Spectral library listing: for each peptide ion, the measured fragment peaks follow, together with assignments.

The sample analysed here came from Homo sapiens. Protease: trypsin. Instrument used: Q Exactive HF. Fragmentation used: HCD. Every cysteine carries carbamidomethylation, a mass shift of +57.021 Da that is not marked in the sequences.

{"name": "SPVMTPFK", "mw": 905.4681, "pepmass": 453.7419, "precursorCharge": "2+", "mass_to_charge": [101.071, 102.055, 104.053, 110.071, 120.081, 129.066, 129.102, 130.086, 136.076, 143.118, 147.113, 157.097, 157.134, 158.093, 166.062, 169.133, 171.113, 173.128, 175.119, 178.134, 183.113, 185.092, 185.129, 186.124, 197.129, 197.165, 200.140, 201.123, 214.118, 216.560, 217.135, 219.150, 223.155, 226.083, 226.155, 228.134, 229.119, 231.098, 234.123, 242.151, 242.186, 244.092, 244.165, 245.128, 251.151, 257.198, 258.144, 259.142, 260.106, 267.109, 275.208, 286.139, 294.181, 297.155, 303.251, 303.291, 325.151, 329.181, 338.184, 343.161, 380.193, 388.292, 391.234, 407.227, 410.225, 426.197, 429.218, 444.207, 471.765, 472.269, 480.772, 492.282, 494.273, 517.336, 518.262, 530.300, 537.757, 551.294, 555.244, 558.816, 579.288, 594.331, 594.836, 605.307, 618.383, 621.331, 623.320, 626.357, 650.366, 692.369, 707.242, 707.383, 717.451, 721.361, 722.387, 814.468, 831.495, 849.484, 942.526, 943.518], "I": [3, 4, 4, 8, 14, 3, 44, 8, 7, 100, 14, 19, 6, 2, 2, 8, 25, 42, 6, 1, 3, 6, 2, 2, 5, 2, 2, 15, 3, 9, 2, 3, 2, 2, 2, 7, 3, 4, 2, 2, 4, 3, 10, 2, 6, 2, 8, 2, 2, 2, 7, 2, 3, 2, 2, 2, 2, 1, 2, 2, 3, 6, 11, 2, 4, 2, 1, 1, 2, 2, 3, 3, 2, 4, 2, 2, 2, 21, 2, 3, 1, 3, 3, 2, 14, 3, 11, 2, 4, 2, 2, 32, 4, 3, 7, 2, 9, 2, 2, 4], "ion": ["", "", "imm M", "", "imm F", "", "y1-H2O", "y1-NH3", "", "", "y1", "a2", "", "", "", "", "", "", "", "", "", "b2", "", "", "", "", "", "", "", "", "", "", "", "", "", "", "", "", "", "", "", "", "", "", "", "", "", "", "", "", "", "", "y2", "", "", "", "", "", "", "", "", "", "y3", "", "y7^2", "", "", "", "", "", "", "y4", "", "", "", "", "", "", "", "", "", "", "", "y5-H2O", "", "", "y5", "", "", "", "", "", "", "", "y6", "", "", "", "", ""]}
How sure: 99%

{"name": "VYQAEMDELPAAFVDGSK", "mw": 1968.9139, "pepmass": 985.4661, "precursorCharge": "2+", "mass_to_charge": [101.071, 109.499, 110.072, 120.081, 126.056, 129.103, 136.076, 138.055, 147.113, 153.800, 155.081, 166.650, 172.107, 175.119, 200.103, 201.087, 204.086, 211.143, 215.137, 230.115, 235.144, 240.135, 261.158, 263.138, 291.167, 292.129, 302.561, 303.258, 303.299, 329.147, 332.130, 361.181, 363.165, 372.176, 376.116, 387.202, 391.199, 406.195, 428.214, 432.267, 462.234, 475.187, 492.209, 505.153, 505.263, 548.360, 591.272, 601.301, 652.330, 723.367, 794.396, 835.668, 843.425, 857.427, 885.448, 891.456, 902.479, 980.423, 1004.550, 1107.577, 1133.578, 1134.598, 1178.601, 1248.614, 1291.704, 1379.657, 1508.693, 1509.678, 1579.715, 1580.727, 1934.537], "I": [30, 6, 4, 5, 4, 9, 28, 8, 6, 3, 7, 3, 6, 6, 13, 5, 5, 3, 4, 13, 26, 4, 4, 17, 14, 20, 4, 7, 6, 15, 4, 3, 5, 3, 4, 4, 23, 16, 4, 5, 11, 4, 5, 3, 15, 3, 4, 13, 19, 9, 5, 4, 4, 4, 8, 100, 8, 4, 20, 8, 13, 8, 12, 18, 4, 14, 13, 7, 12, 13, 4], "ion": ["imm Q", "", "", "imm F", "", "y1-H2O", "imm Y", "", "y1", "", "", "", "int. QA-CO", "", "int. QA", "int. AE", "", "int. LP", "", "", "a2", "int. PAA", "", "b2", "y3", "int. YQ", "", "", "", "int. QAE", "int. AEM", "", "int. YQA", "", "int. EMD", "int. PAAF", "b3", "y4", "", "", "b4", "", "int. YQAE", "", "y5", "", "b5", "int. PAAFVD", "y6", "y7", "y8", "", "", "", "", "y9", "", "", "y10", "", "y11", "", "", "y12", "", "y13", "y14", "", "y15", "y15 13C", ""]}
How sure: 99%